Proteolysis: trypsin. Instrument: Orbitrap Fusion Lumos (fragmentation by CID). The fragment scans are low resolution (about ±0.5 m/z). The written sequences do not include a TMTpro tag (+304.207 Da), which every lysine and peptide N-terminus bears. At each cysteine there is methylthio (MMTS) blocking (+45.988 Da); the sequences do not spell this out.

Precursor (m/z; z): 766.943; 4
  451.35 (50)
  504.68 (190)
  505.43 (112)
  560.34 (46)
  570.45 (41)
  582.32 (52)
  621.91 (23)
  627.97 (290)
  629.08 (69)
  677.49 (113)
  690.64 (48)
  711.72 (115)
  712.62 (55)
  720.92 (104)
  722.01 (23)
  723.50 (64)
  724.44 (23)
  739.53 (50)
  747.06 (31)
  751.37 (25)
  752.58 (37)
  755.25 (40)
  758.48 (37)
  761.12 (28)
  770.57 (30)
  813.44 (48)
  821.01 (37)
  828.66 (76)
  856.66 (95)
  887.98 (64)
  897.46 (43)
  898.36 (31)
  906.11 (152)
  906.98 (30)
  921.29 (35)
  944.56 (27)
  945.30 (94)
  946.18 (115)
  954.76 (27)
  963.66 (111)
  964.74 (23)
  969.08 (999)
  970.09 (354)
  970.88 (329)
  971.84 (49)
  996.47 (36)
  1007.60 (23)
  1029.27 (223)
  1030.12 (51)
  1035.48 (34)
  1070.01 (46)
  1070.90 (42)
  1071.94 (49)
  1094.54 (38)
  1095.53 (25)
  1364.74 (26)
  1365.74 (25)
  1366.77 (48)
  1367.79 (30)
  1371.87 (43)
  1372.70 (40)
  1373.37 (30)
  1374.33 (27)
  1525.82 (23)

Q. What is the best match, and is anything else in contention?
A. VKGDMDVSVPKVEGEMK, 99%

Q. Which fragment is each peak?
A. 451.35: y1 | 504.68: b4++ | 582.32: y2 | 627.97: b6++ | 677.49: b7++ | 711.72: y3 or b8-H2O++ | 720.92: b8++ | 751.37: y4-NH3 | 770.57: b9++ | 856.66: y10++ | 897.46: y5 | 898.36: y5 iso1 | 906.11: y11++ | 963.66: y12++ | 996.47: y6 | 1029.27: y13++ | 1525.82: y8

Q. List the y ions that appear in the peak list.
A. y1, y2, y5, y6, y8, y10, y11, y12 and y13.

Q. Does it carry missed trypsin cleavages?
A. The sequence shows 2: after K2 and K11.